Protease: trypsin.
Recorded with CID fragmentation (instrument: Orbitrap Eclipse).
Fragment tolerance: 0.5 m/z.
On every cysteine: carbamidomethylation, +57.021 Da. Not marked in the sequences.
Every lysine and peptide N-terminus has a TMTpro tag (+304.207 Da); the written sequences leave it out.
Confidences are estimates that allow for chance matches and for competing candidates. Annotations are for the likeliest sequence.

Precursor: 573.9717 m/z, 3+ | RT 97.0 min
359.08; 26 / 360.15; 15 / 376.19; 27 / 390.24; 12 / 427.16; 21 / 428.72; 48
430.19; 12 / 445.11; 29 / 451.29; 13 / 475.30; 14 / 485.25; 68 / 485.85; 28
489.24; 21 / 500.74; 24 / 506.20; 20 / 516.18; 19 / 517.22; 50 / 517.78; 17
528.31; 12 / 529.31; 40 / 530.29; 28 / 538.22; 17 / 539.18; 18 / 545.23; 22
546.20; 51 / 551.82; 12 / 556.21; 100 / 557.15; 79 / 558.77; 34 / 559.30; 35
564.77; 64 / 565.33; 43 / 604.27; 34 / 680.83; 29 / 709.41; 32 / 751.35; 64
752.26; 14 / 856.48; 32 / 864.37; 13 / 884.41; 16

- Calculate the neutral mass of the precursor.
  The m/z less the proton mass (1.00728), all multiplied by 3, is 1718.893 Da.

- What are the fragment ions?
  y3 +QGR = 360.15 | y4 +E = 489.24 | y5 +D = 604.27 | y6 +F = 751.35 | y7 +L = 864.37 | y8(2+) +F = 506.20 | y9(2+) +V = 556.21 | b4 = 709.41 | b5 +F = 856.48 | b6(2+) +L = 485.25 | b7(2+) +F = 559.30 | b9(2+) +DE = 680.83 | y6(2+) or b1 = 376.19 | y6 iso1 = 752.26

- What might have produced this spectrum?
  #1 AFSVFLFDEQGR, 0.99

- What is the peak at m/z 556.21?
  m/z 556.21 is assigned as y9(2+), that is, the last 9 residues (VFLFDEQGR), charge 2+.

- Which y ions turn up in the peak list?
  y3, y4, y5, y6, y7, y8 and y9.

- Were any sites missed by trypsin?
  Missed sites: 0.

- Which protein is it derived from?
  Isopentenyl-diphosphate Delta-isomerase (idi, A0ABY3WPX6), residues 50 to 61.